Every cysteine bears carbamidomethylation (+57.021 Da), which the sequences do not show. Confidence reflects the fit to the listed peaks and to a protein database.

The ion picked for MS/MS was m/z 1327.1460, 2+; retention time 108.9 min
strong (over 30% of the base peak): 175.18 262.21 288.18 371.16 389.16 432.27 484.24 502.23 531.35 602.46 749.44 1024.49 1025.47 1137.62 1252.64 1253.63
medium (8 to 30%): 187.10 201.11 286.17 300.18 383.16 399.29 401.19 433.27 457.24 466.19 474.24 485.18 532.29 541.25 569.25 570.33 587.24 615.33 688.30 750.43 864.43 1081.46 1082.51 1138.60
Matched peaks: [(175.18, "y1"), (187.10, "a2"), (262.21, "y2"), (432.27, "y4"), (433.27, "y4 13C"), (474.24, "a5"), (484.24, "b5-H2O"), (502.23, "b5"), (531.35, "y5"), (532.29, "y5 13C"), (602.46, "y6"), (615.33, "b6"), (749.44, "y7"), (750.43, "y7 13C"), (864.43, "y8"), (1024.49, "y9"), (1025.47, "y9 13C"), (1137.62, "y10"), (1138.60, "y10 13C"), (1252.64, "y11"), (1253.63, "y11 13C")]
Suggested sequence: ITSEALGEVQEMIDICDFAVGLSR
Match probability: 99%
PTMs: only the fixed ones
Elemental formula: C113H185N29O40S2
Share of listed intensity explained: 63%
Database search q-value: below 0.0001
Protein: aldehyde dehydrogenase (NAD(+)) (pcd, I7G4T8)
Residues the ladder does not order: I1-A5, G7-I13, G21-L22

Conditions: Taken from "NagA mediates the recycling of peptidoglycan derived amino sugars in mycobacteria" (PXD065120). The sample originates from Mycolicibacterium smegmatis. Conditions of this sample: material: whole cells; medium: Middlebrook 7H9; time: mid-exponential phase (OD600 0.8); genotype: nagA deletion mutant. The proteins underwent trypsin digestion. Instrument used: Orbitrap Fusion. The fragment scans are low resolution (about ±0.5 m/z).